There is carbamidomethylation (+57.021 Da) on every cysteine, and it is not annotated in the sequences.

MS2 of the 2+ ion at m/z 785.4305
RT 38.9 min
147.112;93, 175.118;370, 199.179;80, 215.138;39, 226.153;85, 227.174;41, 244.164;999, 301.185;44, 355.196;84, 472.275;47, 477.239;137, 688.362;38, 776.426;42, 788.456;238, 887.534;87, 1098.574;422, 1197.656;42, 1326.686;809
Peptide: ILIGDRDVTDVQ[Deamidated]PK (90%)
Calculated monoisotopic mass: 1568.8410 Da; Mass error: +3.5 ppm; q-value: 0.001
Marked peaks:
147.112;93 "y_1", 175.118;370 "unknown", 199.179;80 "a_2", 215.138;39 "unknown", 226.153;85 "y_2-H2O", 227.174;41 "b_2", 244.164;999 "y_2", 301.185;44 "unknown", 355.196;84 "y_3-H2O", 472.275;47 "y_4", 477.239;137 "unknown", 688.362;38 "unknown", 776.426;42 "prec-H2O 2+", 788.456;238 "unknown", 887.534;87 "unknown", 1098.574;422 "b_10", 1197.656;42 "b_11", 1326.686;809 "b_12"

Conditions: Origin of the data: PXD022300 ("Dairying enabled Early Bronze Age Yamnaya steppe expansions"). Digestion: trypsin. The instrument was Q Exactive HF.